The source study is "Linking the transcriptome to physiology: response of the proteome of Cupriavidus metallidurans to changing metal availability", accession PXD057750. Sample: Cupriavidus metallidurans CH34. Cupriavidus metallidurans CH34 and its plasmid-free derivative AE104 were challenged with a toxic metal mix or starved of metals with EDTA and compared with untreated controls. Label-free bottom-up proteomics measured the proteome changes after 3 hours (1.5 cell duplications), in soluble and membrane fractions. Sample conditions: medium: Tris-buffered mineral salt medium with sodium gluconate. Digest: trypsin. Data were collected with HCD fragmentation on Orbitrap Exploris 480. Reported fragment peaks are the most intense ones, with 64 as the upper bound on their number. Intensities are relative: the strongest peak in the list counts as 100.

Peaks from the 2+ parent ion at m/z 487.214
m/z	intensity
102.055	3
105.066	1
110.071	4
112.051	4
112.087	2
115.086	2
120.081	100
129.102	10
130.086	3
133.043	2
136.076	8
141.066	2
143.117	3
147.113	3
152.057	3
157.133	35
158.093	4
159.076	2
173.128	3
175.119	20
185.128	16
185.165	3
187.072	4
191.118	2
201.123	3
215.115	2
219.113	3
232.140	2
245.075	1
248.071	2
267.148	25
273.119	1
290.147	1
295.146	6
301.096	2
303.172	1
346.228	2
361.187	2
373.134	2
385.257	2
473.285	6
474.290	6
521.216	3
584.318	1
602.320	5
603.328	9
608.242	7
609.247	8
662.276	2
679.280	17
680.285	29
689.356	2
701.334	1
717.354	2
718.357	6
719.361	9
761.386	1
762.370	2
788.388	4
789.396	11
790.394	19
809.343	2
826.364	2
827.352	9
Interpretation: FFASC[Carbamidomethyl]ADR
Estimated confidence: 0.99
Close rivals: none
Mods: carbamidomethylation on C5
Cleavages seen: 7 of 7
From protein: N5-carboxyaminoimidazole ribonucleotide synthase (purK, Q1LR34)
Position in protein: 139-146
Species: Cupriavidus metallidurans
Precursor neutral mass: 972.413 Da
Interpreted peaks:
102.055	3	n/a
105.066	1	n/a
110.071	4	n/a
112.051	4	n/a
112.087	2	R-NH3 immonium
115.086	2	n/a
120.081	100	F immonium
129.102	10	n/a
130.086	3	n/a
133.043	2	C(cam) immonium
136.076	8	n/a
141.066	2	AS-H2O internal
143.117	3	n/a
147.113	3	n/a
152.057	3	n/a
157.133	35	n/a
158.093	4	y1-NH3+
159.076	2	AS internal
173.128	3	n/a
175.119	20	y1+
185.128	16	n/a
185.165	3	n/a
187.072	4	AD internal
191.118	2	FA-CO internal
201.123	3	n/a
215.115	2	n/a
219.113	3	FA internal
232.140	2	n/a
245.075	1	n/a
248.071	2	SC[Carbamidomethyl] internal
267.148	25	a2+
273.119	1	y2-NH3+
290.147	1	y2+
295.146	6	b2+
301.096	2	n/a
303.172	1	n/a
346.228	2	n/a
361.187	2	y3+
373.134	2	n/a
385.257	2	n/a
473.285	6	n/a
474.290	6	n/a
521.216	3	y4+
584.318	1	n/a
602.320	5	n/a
603.328	9	n/a
608.242	7	y5+
609.247	8	n/a
662.276	2	n/a
679.280	17	y6+
680.285	29	n/a
689.356	2	n/a
701.334	1	n/a
717.354	2	n/a
718.357	6	n/a
719.361	9	n/a
761.386	1	n/a
762.370	2	n/a
788.388	4	n/a
789.396	11	n/a
790.394	19	n/a
809.343	2	n/a
826.364	2	y7+
827.352	9	n/a